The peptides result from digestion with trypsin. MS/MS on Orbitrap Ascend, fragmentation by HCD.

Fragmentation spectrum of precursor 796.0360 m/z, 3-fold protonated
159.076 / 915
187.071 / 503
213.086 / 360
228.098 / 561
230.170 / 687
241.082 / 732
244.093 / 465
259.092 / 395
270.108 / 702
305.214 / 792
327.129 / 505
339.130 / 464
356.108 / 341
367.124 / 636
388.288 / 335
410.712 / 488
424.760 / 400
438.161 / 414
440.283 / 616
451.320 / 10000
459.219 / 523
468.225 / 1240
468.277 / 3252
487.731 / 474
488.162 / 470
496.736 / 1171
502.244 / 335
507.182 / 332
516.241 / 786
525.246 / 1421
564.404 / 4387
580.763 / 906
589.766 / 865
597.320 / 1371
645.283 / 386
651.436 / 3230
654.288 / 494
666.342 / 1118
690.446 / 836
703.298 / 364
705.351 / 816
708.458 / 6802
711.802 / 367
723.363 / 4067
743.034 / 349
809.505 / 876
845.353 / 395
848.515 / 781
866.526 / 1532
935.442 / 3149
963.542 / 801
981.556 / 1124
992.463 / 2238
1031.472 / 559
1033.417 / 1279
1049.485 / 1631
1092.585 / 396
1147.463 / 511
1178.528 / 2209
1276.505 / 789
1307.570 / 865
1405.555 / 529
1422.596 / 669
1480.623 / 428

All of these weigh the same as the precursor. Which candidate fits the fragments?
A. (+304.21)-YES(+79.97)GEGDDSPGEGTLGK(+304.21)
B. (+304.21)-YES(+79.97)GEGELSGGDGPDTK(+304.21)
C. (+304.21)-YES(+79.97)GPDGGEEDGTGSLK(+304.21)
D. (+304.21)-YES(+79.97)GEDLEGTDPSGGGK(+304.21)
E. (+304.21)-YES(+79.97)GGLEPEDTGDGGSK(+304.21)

Answer: C, (+304.21)-YES(+79.97)GPDGGEEDGTGSLK(+304.21). Series b and y, matched ions: 3 for A, 3 for B, 13 for C, 3 for D and 3 for E.

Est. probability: 0.99
Annotated peaks:
- 451.32: y1
- 708.46: y4
- 564.40: y2
- 723.36: b4-98
- 468.28: b1
- 651.44: y3
- 935.44: b6-98
- 992.46: b7-98
- 1178.53: b9-98
- 1049.49: b8-98
- 866.53: y6
- 597.32: b2
- 1033.42: b6
- 981.56: y7
- 666.34: b3-98
- 159.08: int(GT)
- 809.51: y5
- 1307.57: b10-98
- 690.45: y4-18
- 963.54: y7-18
- 305.21: tag ion
- 1276.51: b9
- 848.52: y6-18
- 241.08: int(EE-18)
- 270.11: int(GPD)
- 1422.60: b11-98
- 440.28: a1
- 1405.56: b10
- 1147.46: b8
- 327.13: int(GPDG)
- 187.07: int(GE)
- 244.09: int(GGE)
- 424.76: y6-18(2+)
- 1092.59: y8-18
- 259.09: int(EE)
- 213.09: int(PD)